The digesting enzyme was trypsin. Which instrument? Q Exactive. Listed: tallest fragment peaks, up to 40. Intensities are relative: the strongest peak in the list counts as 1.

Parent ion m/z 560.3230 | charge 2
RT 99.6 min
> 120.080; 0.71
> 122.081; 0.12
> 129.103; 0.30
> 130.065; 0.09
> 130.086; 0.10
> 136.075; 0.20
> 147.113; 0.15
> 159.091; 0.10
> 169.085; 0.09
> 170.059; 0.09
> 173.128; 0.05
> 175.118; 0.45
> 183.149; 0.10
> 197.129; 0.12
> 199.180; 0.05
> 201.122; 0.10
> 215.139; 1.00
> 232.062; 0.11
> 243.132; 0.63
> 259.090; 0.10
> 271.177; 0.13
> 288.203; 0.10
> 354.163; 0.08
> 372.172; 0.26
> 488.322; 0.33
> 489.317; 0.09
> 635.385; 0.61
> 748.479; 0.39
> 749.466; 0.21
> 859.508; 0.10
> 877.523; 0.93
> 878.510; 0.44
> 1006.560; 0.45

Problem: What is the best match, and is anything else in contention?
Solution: IEELFSIIR (prob. 99%)

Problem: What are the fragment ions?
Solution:
175.118  y(1)
288.203  y(2)
488.322  y(4)
635.385  y(5)
748.479  y(6)
877.523  y(7)
1006.560  y(8)
243.132  b(2)
372.172  b(3)
271.177  y(2)-NH3
859.508  y(7)-H2O
354.163  b(3)-H2O
215.139  a(2)
173.128  internal SI-CO
201.122  internal SI
259.090  internal EE
120.080  imm. F

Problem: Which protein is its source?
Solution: Anaphase-promoting complex subunit 2 (Anapc2, F7EWF8), residues 355 to 363.

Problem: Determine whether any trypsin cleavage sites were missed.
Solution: The peptide contains none.

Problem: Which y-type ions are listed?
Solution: y1, y2, y4, y5, y6, y7 and y8.